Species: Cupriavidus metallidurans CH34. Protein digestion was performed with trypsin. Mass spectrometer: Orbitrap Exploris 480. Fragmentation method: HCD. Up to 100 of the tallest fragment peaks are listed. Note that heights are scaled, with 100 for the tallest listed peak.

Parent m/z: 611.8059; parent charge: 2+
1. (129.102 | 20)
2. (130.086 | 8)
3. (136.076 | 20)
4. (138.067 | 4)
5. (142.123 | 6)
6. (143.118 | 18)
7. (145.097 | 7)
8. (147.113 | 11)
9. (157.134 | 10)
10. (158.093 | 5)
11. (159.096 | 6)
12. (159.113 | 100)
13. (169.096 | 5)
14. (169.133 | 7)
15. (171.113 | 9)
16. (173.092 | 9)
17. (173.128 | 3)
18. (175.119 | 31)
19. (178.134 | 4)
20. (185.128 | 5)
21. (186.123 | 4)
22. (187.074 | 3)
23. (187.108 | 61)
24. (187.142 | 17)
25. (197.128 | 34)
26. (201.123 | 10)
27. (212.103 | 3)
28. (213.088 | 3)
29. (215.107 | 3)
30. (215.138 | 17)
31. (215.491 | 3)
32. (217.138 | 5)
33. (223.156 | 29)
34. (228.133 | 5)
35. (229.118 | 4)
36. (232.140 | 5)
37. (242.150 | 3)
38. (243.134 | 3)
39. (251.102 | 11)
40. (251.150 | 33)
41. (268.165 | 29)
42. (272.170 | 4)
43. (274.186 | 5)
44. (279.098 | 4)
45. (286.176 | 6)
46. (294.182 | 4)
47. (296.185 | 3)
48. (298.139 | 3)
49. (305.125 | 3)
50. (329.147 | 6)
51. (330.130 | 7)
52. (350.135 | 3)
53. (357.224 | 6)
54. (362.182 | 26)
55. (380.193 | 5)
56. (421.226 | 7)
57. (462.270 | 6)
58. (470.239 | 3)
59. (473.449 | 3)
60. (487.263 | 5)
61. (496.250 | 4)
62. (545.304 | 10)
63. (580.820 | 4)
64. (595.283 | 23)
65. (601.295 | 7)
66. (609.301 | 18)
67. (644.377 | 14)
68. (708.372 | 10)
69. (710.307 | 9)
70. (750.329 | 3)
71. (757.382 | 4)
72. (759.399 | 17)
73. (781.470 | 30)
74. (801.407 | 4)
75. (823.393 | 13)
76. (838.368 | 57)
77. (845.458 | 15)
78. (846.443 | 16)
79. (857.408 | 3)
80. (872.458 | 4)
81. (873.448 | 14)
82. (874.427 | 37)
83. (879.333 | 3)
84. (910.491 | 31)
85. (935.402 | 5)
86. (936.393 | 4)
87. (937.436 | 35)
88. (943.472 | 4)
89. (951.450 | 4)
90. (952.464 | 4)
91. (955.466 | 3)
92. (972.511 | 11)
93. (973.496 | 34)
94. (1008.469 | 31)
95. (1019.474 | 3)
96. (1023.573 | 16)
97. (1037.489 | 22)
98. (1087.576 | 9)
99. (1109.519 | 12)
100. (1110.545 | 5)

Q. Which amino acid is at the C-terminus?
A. Arginine (R).

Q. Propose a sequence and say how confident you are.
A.
#1 SVVNDVM[+15.9949]TSVR	99%

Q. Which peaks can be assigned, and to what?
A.
ion	m/z
y1	175.119
y2	274.186
y4	462.270
y5	609.301
y6	708.372
y7	823.393
y8	937.436
b2	187.108
b3	286.176
y1-NH3	158.093
y5-CH4SO	545.304
y7-CH4SO	759.399
y9-CH4SO	972.511
y9-NH3	1019.474
b2-H2O	169.096
b3-H2O	268.165
a2	159.113
int(VND)	329.147

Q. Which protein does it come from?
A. ABC-type transporter, auxilary periplasmic component involved in toluene tolerance (ttg2D, Q1LI99), residues 36 to 46.

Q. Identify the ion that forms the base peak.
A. That peak, m/z 159.113, is a2: the first 2 residues (SV), charge 1+, minus CO.